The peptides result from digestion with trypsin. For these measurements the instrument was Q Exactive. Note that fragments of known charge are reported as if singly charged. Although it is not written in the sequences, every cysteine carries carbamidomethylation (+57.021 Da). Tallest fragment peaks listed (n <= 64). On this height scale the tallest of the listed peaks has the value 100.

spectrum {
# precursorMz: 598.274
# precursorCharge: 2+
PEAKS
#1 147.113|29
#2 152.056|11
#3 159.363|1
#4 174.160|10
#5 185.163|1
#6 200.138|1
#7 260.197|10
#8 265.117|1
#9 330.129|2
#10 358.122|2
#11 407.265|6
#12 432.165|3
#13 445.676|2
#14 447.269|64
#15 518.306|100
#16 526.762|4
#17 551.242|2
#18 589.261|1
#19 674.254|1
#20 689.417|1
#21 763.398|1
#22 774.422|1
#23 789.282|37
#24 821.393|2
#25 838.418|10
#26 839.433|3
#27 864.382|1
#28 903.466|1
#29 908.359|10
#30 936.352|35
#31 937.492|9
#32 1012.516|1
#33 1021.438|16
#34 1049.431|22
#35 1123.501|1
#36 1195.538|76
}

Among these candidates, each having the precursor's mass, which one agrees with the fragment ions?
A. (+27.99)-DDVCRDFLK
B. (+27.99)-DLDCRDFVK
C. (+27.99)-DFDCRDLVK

A, namely (+27.99)-DDVCRDFLK.

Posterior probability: 0.90
Identified fragments:
m/z 147.113: y1
m/z 260.197: y2
m/z 330.129: a3
m/z 358.122: b3
m/z 407.265: y3
m/z 432.165: CRD internal
m/z 526.762: y8²⁺
m/z 589.261: precursor-H2O²⁺
m/z 674.254: b5
m/z 789.282: b6
m/z 821.393: y6-NH3
m/z 838.418: y6
m/z 908.359: a7
m/z 936.352: b7
m/z 937.492: y7
m/z 1021.438: a8
m/z 1049.431: b8
m/z 1195.538: precursor